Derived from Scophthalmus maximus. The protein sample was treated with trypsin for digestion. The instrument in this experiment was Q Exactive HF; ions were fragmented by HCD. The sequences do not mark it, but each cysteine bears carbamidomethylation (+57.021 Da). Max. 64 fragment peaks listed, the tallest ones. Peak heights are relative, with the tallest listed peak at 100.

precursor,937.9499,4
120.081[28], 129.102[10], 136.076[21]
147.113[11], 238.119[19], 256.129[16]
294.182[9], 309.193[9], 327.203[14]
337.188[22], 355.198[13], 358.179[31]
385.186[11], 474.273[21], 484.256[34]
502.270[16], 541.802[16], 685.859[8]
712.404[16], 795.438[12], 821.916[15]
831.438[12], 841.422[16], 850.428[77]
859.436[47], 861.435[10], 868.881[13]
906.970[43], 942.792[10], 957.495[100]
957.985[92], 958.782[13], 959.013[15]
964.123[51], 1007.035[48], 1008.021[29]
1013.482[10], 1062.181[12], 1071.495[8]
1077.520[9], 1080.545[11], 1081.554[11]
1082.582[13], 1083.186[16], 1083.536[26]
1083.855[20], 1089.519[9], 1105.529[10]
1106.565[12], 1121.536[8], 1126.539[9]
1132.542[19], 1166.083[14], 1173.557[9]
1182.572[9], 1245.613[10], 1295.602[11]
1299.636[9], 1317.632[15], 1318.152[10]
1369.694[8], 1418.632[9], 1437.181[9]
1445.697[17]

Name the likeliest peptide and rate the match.
- GPTVFPLM[+15.9949]PCGSGTGNM[+15.9949]VTLGCLATDFRPSSLTFK (prob. 99%)

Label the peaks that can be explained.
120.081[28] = imm. F, 129.102[10] = y1-H2O, 136.076[21] = none
147.113[11] = y1, 238.119[19] = b3-H2O, 256.129[16] = b3
294.182[9] = y2, 309.193[9] = none, 327.203[14] = a4
337.188[22] = b4-H2O, 355.198[13] = b4, 358.179[31] = internal PLM[+15.9949]
385.186[11] = none, 474.273[21] = a5, 484.256[34] = b5-H2O
502.270[16] = b5, 541.802[16] = y9^2, 685.859[8] = none
712.404[16] = b7, 795.438[12] = b8-CH4SO, 821.916[15] = y14^2
831.438[12] = a8, 841.422[16] = b8-H2O, 850.428[77] = y15^2
859.436[47] = b8, 861.435[10] = none, 868.881[13] = none
906.970[43] = y16^2, 942.792[10] = none, 957.495[100] = y17^2
957.985[92] = none, 958.782[13] = none, 959.013[15] = none
964.123[51] = y27^3, 1007.035[48] = y18^2, 1008.021[29] = none
1013.482[10] = none, 1062.181[12] = none, 1071.495[8] = none
1077.520[9] = none, 1080.545[11] = y19^2, 1081.554[11] = none
1082.582[13] = y9, 1083.186[16] = y30^3, 1083.536[26] = none
1083.855[20] = none, 1089.519[9] = none, 1105.529[10] = none
1106.565[12] = none, 1121.536[8] = none, 1126.539[9] = none
1132.542[19] = none, 1166.083[14] = y21^2, 1173.557[9] = b11
1182.572[9] = none, 1245.613[10] = none, 1295.602[11] = none
1299.636[9] = none, 1317.632[15] = none, 1318.152[10] = none
1369.694[8] = y12, 1418.632[9] = b14, 1437.181[9] = y27-NH3^2
1445.697[17] = y27^2

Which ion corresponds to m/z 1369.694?
At m/z 1369.694 the ion is y12, which denotes the last 12 residues (ATDFRPSSLTFK), charge 1+.

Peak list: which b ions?
b3, b4, b5, b7, b8, b11 and b14.